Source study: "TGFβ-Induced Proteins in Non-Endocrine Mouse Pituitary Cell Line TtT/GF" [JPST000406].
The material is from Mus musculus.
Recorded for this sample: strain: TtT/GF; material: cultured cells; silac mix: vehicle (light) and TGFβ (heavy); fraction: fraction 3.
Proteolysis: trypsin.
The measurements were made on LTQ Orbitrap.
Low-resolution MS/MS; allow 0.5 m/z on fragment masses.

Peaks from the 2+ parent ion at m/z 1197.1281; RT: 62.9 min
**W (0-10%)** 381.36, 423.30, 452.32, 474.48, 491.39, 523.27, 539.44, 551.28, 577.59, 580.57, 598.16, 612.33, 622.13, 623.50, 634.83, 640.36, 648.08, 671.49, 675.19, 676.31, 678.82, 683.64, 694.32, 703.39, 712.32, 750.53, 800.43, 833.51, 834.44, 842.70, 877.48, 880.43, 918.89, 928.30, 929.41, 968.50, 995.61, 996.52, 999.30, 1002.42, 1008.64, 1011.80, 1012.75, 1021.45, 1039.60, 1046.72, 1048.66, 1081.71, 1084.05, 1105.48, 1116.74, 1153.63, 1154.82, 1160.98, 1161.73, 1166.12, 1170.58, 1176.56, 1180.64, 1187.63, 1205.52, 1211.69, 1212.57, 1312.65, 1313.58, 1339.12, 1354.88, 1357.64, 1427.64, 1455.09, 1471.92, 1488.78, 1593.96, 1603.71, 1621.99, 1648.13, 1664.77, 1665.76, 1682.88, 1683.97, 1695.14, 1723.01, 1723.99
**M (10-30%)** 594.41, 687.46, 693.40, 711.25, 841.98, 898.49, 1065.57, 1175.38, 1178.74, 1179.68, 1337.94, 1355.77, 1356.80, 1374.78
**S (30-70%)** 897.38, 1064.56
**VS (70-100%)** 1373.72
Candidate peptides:
#1 LLAVAATAPPDAPNR[+6.0201]EEVFDER[+6.0201], probability 98%
Formula: C92[13C]12H165N29O35 | Calculated mass: 2392.2425 Da | Bond coverage: 8 of 21 | Source protein: Vinculin (Vcl, Q64727) | Position in protein: 608-629 | Stretches of unproven order: L1-A3, V4-A6, P9-D11, A12-P13, N14-E16, V18-R22
Peak annotations:
ion	m/z
y5	671.49
y6	800.43
y9	1205.52
y11	1373.72
y11²⁺	687.46
y14	1682.88
y14²⁺	841.98
y19²⁺	1048.66
b6	539.44
b7	640.36
b8	711.25
b16	1593.96
b17	1723.01
y11-H2O	1355.77
y14-H2O	1664.77
y14-NH3	1665.76
b8-H2O	693.40
b13-H2O	1170.58
a7	612.33
a8	683.64
b8-H2O isotope	694.32
b8 isotope	712.32
y11-H2O isotope	1356.80
y11 isotope	1374.78
b17 isotope	1723.99